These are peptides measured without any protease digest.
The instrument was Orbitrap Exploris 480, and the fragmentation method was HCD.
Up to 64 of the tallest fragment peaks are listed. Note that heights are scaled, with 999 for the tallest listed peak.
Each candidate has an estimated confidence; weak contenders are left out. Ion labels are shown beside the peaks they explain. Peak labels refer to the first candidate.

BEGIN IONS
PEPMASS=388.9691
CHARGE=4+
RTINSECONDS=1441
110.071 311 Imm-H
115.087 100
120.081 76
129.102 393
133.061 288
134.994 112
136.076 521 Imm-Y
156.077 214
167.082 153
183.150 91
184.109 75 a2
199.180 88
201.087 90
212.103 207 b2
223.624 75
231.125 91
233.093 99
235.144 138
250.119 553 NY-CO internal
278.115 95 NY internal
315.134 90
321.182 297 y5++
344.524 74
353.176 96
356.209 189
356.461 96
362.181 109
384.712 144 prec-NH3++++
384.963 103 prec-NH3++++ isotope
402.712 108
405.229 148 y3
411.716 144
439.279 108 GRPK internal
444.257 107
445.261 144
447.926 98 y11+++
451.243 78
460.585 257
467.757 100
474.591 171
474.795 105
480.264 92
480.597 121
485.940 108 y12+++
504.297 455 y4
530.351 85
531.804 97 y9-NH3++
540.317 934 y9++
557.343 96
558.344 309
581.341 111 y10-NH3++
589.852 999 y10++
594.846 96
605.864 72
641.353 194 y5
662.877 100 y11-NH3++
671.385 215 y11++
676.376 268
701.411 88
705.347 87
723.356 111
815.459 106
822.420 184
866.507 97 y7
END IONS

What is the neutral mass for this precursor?
With 1.00728 as the proton mass, (m/z − 1.00728) × 4 = 1551.847 Da.

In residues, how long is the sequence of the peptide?
It contains 13 residues.

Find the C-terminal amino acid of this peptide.
Methionine (M)

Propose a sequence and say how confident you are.
- PNYVGRPKHVRVM, probability 99%